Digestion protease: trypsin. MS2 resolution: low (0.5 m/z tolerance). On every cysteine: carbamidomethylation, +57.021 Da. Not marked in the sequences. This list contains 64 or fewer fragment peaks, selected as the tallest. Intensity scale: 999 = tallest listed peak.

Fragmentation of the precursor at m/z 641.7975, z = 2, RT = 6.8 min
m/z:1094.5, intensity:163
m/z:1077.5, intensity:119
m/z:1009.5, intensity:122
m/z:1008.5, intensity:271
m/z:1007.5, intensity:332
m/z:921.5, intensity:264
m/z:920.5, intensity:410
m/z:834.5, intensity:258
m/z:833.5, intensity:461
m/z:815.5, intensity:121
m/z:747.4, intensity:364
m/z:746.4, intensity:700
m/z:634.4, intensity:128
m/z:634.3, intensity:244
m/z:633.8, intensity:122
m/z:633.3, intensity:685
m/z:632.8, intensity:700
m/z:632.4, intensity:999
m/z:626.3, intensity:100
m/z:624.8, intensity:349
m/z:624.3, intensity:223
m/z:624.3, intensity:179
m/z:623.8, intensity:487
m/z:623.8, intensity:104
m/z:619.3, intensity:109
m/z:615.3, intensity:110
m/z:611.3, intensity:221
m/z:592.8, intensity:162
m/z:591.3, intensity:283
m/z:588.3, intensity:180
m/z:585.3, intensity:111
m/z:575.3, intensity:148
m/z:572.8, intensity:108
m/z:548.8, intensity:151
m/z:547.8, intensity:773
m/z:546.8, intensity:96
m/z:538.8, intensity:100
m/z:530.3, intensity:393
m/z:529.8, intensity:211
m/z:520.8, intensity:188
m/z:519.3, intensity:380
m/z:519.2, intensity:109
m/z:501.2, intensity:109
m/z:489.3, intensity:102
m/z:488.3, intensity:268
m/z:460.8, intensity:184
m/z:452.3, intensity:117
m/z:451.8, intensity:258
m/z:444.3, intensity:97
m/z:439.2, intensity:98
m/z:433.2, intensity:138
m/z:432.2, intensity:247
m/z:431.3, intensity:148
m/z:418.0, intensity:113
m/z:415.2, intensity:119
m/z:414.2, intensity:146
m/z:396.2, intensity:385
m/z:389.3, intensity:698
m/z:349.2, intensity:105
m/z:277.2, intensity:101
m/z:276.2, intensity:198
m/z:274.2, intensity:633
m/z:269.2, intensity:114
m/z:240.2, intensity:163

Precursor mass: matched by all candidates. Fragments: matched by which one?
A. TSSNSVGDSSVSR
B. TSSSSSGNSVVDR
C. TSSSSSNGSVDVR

Final answer: C, TSSSSSNGSVDVR.

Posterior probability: 99%
Assignments: y2 = 274.2 | b3 = 276.2 | y3 = 389.3 | b5-H2O = 432.2 | y9++ = 460.8 | y4 = 488.3 | y4 M+1 = 489.3 | b6-H2O = 519.2 | y11++ = 547.8 | y5 = 575.3 | y12++ = 591.3 | y6-NH3 = 615.3 | y6 = 632.4 | prec-H2O++ = 632.8 | y7 = 746.4 | y7 M+1 = 747.4 | y8-H2O = 815.5 | y8 = 833.5 | y8 M+1 = 834.5 | y9 = 920.5 | y9 M+1 = 921.5 | y10 = 1007.5 | y10 M+1 = 1008.5 | y11-NH3 = 1077.5 | y11 = 1094.5